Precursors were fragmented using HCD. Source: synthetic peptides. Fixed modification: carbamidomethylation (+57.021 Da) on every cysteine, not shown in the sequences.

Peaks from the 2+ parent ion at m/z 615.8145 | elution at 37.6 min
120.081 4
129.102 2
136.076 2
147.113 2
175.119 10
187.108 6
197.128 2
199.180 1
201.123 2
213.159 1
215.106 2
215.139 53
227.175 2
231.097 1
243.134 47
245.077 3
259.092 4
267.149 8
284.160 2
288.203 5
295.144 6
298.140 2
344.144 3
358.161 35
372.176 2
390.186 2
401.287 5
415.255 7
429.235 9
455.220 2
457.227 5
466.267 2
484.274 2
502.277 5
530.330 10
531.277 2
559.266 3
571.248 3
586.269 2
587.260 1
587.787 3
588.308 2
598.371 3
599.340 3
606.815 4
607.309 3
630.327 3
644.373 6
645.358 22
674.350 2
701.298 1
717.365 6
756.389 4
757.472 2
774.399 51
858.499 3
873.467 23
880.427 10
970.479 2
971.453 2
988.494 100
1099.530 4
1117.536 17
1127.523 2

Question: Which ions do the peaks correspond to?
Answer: 175.119 y1, 288.203 y2, 401.287 y3, 530.330 y4, 645.358 y5, 774.399 y6, 873.467 y7, 988.494 y8, 1117.536 y9, 243.134 b2, 358.161 b3, 457.227 b4, 586.269 b5, 701.298 b6, 756.389 y6-H2O, 970.479 y8-H2O, 1099.530 y9-H2O, 215.139 a2, 429.235 a4, 199.180 internal LI-CO, 227.175 internal LI, 245.077 internal ED, 344.144 internal EDV

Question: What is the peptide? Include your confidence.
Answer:
- LEDVEDELIR (99%)

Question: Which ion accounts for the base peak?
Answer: Ion y8 is the peak at m/z 988.494: the last 8 residues (DVEDELIR), charge 1+.

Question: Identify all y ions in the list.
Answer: y1, y2, y3, y4, y5, y6, y7, y8 and y9.

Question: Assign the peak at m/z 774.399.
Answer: The ion observed at m/z 774.399 is y6. It represents the last 6 residues (EDELIR), charge 1+.

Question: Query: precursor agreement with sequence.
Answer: Compared with the calculated m/z (615.8142), the error amounts to +0.4 ppm.